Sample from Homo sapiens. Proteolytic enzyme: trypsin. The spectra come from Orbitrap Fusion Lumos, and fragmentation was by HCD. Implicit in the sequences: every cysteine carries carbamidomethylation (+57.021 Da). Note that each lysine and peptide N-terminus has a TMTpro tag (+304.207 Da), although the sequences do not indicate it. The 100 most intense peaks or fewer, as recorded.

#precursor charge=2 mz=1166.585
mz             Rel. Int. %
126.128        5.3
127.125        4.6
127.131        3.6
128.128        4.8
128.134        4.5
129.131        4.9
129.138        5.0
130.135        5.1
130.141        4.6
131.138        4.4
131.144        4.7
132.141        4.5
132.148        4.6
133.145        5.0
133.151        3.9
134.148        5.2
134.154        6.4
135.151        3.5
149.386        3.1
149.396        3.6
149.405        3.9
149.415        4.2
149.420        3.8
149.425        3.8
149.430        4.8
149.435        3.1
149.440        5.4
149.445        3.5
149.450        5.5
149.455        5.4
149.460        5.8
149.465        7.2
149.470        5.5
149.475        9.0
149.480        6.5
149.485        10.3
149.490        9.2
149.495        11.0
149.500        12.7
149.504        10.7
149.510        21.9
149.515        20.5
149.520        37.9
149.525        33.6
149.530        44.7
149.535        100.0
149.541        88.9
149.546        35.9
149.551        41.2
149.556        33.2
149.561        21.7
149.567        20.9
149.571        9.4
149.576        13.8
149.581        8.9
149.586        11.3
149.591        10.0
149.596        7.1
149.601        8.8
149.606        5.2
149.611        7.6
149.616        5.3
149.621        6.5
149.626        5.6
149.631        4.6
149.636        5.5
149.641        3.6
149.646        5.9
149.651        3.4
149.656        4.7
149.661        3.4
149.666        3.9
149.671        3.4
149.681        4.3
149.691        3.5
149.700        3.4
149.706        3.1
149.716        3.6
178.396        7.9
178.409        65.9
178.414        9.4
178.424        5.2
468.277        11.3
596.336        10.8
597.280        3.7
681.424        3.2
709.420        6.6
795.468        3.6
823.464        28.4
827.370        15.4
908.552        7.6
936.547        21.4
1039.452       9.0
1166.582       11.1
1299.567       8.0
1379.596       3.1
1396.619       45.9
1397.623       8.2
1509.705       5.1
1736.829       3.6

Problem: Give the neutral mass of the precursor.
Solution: In daltons, 2331.155, from (m/z − 1.00728) × 2.

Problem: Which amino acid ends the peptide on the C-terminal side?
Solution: R, arginine.

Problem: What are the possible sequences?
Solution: YQLNLPPYPDTECVYR [99%]

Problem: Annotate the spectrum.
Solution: reporter ion 126.128, reporter ion 127.125, reporter ion 127.131, reporter ion 128.128, reporter ion 128.134, reporter ion 129.131, reporter ion 129.138, reporter ion 130.135, reporter ion 130.141, reporter ion 131.138, reporter ion 131.144, reporter ion 132.141, reporter ion 132.148, reporter ion 133.145, reporter ion 133.151, reporter ion 134.148, reporter ion 134.154, reporter ion 135.151, b1+ 468.277, b2+ 596.336, y4+ 597.280, a3+ 681.424, b3+ 709.420, a4+ 795.468, b4+ 823.464, y6+ 827.370, a5+ 908.552, b5+ 936.547, y8+ 1039.452, precursor++ 1166.582, y10+ 1299.567, y11-NH3+ 1379.596, y11+ 1396.619, y11+ M+1 1397.623, y12+ 1509.705, y14+ 1736.829

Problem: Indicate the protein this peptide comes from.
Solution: NAD(P)H-hydrate epimerase (NAXE, Q8NCW5), residues 271 to 286.

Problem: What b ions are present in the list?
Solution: b1, b2, b3, b4 and b5.